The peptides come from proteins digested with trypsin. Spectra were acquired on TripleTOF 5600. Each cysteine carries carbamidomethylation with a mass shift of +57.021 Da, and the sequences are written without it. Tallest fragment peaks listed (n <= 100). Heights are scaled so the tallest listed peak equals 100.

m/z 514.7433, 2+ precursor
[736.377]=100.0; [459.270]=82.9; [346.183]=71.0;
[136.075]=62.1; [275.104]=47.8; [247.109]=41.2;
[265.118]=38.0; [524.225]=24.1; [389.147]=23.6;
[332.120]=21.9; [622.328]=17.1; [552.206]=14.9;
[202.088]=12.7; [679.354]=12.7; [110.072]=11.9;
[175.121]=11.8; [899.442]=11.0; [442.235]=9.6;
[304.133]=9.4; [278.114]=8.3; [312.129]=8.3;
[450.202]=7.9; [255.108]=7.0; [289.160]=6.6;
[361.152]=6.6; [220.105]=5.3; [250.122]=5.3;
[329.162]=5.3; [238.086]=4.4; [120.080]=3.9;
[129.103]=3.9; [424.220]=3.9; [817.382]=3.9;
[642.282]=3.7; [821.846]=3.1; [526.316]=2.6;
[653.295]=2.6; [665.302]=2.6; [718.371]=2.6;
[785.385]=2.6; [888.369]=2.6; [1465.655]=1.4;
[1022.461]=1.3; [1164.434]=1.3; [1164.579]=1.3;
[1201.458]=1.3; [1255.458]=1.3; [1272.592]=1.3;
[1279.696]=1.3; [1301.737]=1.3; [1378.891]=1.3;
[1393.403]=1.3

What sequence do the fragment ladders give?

The 2+ precursor at m/z 514.7433 corresponds to a neutral mass of 1027.472 Da.

y fragments, read from the C-terminus, starting with one water and one proton (19.018):
y1 175.121: +156.103 = R
y2 289.160: +114.039 = N
y3 346.183: +57.023 = G
y4 459.270: +113.087 = L/I
y5 622.328: +163.058 = Y
y6 679.354: +57.026 = G
y7 736.377: +57.023 = G
y8 899.442: +163.065 = Y
Last y -> MH+ (whole peptide): 129.04 = E

The matching peptide is EYGGYLGNR; 1027.472 Da is its calculated mass. The mass differences alone cannot distinguish L from I.

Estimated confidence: 0.99
Fragment assignments: 736.377 = y7, 459.270 = y4, 346.183 = y3, 136.075 = Imm-Y, 275.104 = b2-H2O, 265.118 = a2, 389.147 = b4-H2O, 332.120 = b3-H2O, 622.328 = y5, 552.206 = b5-H2O, 679.354 = y6, 175.121 = y1, 899.442 = y8, 442.235 = y4-NH3, 278.114 = int YGG, 289.160 = y2, 329.162 = y3-NH3, 665.302 = b6-H2O